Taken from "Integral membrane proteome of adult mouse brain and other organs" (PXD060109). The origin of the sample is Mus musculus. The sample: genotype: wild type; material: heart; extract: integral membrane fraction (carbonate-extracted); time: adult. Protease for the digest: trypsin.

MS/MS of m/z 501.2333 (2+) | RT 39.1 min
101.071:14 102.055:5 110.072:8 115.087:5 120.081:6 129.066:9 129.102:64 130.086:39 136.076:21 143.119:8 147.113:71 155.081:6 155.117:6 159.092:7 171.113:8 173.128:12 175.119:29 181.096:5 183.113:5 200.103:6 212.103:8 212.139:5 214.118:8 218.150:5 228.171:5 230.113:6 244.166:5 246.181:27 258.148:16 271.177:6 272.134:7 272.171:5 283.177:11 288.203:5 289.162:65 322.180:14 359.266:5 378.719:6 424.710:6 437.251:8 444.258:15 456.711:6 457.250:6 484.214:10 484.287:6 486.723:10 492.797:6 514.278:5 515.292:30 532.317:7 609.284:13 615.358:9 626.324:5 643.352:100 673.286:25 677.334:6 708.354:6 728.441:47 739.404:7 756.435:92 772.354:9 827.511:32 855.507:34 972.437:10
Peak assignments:
y1	147.113
y5	673.286
y6	772.354
b2	129.066
b3	230.113
y1-H2O	129.102
y1-NH3	130.086
y2-H2O	258.148
y5-CH4SO	609.284
y6-CH4SO	708.354
y8-H2O++	456.711
b3-H2O	212.103
a2	101.071
Y immonium	136.076
Shortlist: {"AGTVSM[+15.9949]YT[+27.9949]K": "50%", "AGTVS[+27.9949]M[+15.9949]YTK": "40%"}
The site of the modification is ambiguous.
From protein: NAD(P) transhydrogenase, mitochondrial (Nnt, Q61941); Taxon: Mus musculus